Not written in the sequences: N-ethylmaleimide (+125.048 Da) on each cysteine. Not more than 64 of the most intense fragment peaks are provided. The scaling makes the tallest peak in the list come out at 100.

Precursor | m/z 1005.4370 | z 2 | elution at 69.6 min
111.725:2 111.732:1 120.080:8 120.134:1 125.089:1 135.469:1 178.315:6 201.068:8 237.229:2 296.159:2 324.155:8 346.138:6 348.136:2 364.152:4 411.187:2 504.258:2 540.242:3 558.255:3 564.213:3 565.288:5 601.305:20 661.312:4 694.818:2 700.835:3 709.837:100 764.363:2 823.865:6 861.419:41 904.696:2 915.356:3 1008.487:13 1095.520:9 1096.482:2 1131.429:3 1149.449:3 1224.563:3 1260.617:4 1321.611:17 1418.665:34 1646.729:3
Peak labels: [(601.305, "y5"), (764.363, "y6 +Y"), (861.419, "y7 +P"), (1008.487, "y8 +F"), (1095.520, "y9 +S"), (1224.563, "y10 +E"), (1321.611, "y11 +P"), (661.312, "y11^2"), (1418.665, "y12 +P"), (709.837, "y12^2"), (1646.729, "y13 +C"), (823.865, "y13^2"), (364.152, "b3 +ESF"), (915.356, "b7"), (1149.449, "b9 +SF"), (700.835, "y12-18^2"), (346.138, "b3-18"), (324.155, "int PPE"), (411.187, "int PPES"), (558.255, "int PPESF"), (120.080, "imm. F")]
Match: ESFCPPESFPYPSNQR
Confidence: 0.99
Chemical formula: C90H124N22O29S; Precursor error: -1.5 ppm; Matched intensity: 85%; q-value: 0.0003; Protein's organism: Rhodotorula toruloides; Stretches of unproven order: E1-F3, P12-R16

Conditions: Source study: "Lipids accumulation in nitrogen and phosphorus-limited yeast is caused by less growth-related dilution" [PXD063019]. The study covers Yarrowia lipolytica and Rhodotorula toruloides. Recorded for this sample: strain: IFO0880; material: cells; method: label-free data-dependent acquisition, Orbitrap Fusion Lumos. Digestion of the proteins employed trypsin. Fragmentation type: HCD.